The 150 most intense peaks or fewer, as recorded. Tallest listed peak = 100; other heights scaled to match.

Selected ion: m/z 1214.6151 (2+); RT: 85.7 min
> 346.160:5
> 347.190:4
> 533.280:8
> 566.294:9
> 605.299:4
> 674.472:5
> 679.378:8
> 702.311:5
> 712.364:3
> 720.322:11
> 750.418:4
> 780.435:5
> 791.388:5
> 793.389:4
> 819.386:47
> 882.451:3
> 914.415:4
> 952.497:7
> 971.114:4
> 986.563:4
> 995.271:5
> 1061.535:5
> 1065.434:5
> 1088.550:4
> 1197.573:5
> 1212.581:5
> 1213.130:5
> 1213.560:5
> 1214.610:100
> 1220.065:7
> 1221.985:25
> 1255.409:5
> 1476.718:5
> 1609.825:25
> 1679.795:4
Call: LYQEADVPGLYNLAMAIIDYR
Certainty: 0.90
Mods: none
Matched intensity: 62%
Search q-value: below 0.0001
Precursor neutral mass: 2427.216 Da
Order not shown by the fragments: L1-A5, P8-L13, A14-M15, I18-R21
Annotation: y(4) = 566.294; b(5) = 605.299; y(5) = 679.378; b(6)-H2O = 702.311; b(6) = 720.322; y(6) = 750.418; b(7) = 819.386; y(8) = 952.497; precursor++ = 1214.610; b(13) = 1476.718; y(14) = 1609.825

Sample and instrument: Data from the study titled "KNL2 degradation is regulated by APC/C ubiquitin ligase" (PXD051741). Sample species: Arabidopsis thaliana. Sample conditions: extract: IgG bead affinity purification, in-gel tryptic digest. Proteolysis was carried out with trypsin. What were the spectra measured on? maXis.